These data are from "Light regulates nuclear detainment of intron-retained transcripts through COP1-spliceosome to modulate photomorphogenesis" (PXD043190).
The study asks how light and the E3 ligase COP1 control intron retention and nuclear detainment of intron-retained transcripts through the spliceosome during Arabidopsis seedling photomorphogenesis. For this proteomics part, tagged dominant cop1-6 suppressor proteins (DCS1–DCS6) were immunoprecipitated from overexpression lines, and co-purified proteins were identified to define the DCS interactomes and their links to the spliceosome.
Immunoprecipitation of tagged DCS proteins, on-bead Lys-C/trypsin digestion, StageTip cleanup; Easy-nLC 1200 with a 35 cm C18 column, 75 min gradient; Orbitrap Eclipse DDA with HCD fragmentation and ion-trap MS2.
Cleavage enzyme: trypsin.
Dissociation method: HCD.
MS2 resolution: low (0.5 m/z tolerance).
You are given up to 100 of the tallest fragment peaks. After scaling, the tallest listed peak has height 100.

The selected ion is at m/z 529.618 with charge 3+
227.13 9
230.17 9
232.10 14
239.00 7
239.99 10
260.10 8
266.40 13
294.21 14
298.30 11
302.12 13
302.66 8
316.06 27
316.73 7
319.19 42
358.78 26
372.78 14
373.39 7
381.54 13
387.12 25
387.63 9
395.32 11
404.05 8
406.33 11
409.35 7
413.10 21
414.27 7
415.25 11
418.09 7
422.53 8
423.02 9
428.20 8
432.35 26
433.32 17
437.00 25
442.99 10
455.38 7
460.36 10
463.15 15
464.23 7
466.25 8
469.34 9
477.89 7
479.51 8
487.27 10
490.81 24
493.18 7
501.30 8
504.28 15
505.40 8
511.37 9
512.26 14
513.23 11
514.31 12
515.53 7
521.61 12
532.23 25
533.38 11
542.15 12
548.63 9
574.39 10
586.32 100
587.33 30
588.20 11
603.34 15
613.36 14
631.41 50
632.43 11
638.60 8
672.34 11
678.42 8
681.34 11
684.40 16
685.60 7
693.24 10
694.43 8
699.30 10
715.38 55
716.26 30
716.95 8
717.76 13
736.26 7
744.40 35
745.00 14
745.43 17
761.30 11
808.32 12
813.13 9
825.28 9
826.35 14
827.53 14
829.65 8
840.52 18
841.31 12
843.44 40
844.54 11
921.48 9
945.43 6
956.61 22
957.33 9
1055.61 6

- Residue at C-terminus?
  R, that is, arginine.

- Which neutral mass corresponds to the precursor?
  First m/z − 1.00728, then × 3: 1585.832 Da.

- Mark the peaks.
  586.32 y6 | 715.38 y7 | 631.41 b6 | 319.19 y3 | 843.44 y8 | 744.40 b7 or y14^2 | 716.26 y7 13C | 587.33 y6 13C | 432.35 y4 | 437.00 b8^2 | 532.23 b5 | 956.61 y9 | 603.34 a6 | 504.28 a5 | 294.21 b3 | 512.26 y5-NH3 | 372.78 b7^2 | 613.36 b6-H2O | 232.10 y2 | 302.12 y3-NH3 | 514.31 b5-H2O | 632.43 b6 13C | 844.54 y8 13C | 415.25 y4-NH3 | 533.38 b5 13C | 501.30 b9^2 | 678.42 b13^2 | 1055.61 y10

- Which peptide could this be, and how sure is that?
  VGHTHVLQEGPLSGR
Chance of being right: 99%

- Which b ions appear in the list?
  b3, b5, b6, b7, b8, b9 and b13.